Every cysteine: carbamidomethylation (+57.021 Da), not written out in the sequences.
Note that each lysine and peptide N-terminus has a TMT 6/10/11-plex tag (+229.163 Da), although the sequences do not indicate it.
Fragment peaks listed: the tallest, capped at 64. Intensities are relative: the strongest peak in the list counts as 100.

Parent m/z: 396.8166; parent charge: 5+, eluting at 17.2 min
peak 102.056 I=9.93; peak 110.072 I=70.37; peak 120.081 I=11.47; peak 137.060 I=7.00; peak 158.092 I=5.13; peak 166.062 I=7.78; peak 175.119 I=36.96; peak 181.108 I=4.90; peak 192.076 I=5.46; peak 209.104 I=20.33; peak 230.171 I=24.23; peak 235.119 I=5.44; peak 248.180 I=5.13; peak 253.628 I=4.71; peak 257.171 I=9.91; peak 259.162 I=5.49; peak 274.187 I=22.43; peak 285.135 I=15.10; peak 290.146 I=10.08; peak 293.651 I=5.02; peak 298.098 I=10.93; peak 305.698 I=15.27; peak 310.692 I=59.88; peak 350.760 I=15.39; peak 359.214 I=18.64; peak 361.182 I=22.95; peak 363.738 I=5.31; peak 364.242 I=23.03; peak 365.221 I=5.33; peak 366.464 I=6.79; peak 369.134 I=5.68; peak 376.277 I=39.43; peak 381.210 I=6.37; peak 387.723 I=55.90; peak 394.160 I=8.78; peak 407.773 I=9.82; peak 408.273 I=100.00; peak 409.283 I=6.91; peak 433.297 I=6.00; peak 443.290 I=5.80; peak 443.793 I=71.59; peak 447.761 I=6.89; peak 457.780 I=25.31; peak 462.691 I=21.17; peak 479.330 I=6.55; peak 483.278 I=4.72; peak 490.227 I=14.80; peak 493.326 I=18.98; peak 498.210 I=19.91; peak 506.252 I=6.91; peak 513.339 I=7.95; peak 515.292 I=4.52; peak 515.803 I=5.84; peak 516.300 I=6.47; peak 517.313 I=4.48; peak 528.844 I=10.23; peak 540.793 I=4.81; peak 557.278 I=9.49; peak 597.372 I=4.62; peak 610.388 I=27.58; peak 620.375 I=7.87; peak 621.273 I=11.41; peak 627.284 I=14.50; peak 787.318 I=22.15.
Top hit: LKDAVAHCHEADR
How sure: almost certain, 99%
Other candidates: none
Mods: only the fixed ones; Chemical formula: C78[13C]8H140N24[15N]2O25S; Intensity explained: 52%; Order not fixed by the main ion series: L1-K2
Matched peaks:
| m/z | ion |
|---|---|
| 102.056 | E immonium |
| 110.072 | H immonium |
| 158.092 | y1-NH3 |
| 175.119 | y1 |
| 181.108 | int. AH-CO |
| 209.104 | int. AH |
| 230.171 | tag ion |
| 290.146 | y2 |
| 298.098 | int. HC |
| 350.760 | b2^2 |
| 361.182 | y3 |
| 369.134 | int. AHC |
| 394.160 | y6^2 |
| 408.273 | b3^2 |
| 443.793 | b4^2 |
| 462.691 | y7^2 |
| 490.227 | y4 |
| 493.326 | b5^2 |
| 498.210 | y8^2 |
| 528.844 | b6^2 |
| 597.372 | b7^2 |
| 627.284 | y5 |
| 787.318 | y6 |

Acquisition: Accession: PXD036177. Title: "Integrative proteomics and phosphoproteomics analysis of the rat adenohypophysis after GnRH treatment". Source organism: Rattus norvegicus. Experimental condition: material: adenohypophysis; multiplexed conditions: negative control and GnRH (gonadorelin) treated. The digesting enzyme was trypsin. Recorded with HCD fragmentation (instrument: Q Exactive HF).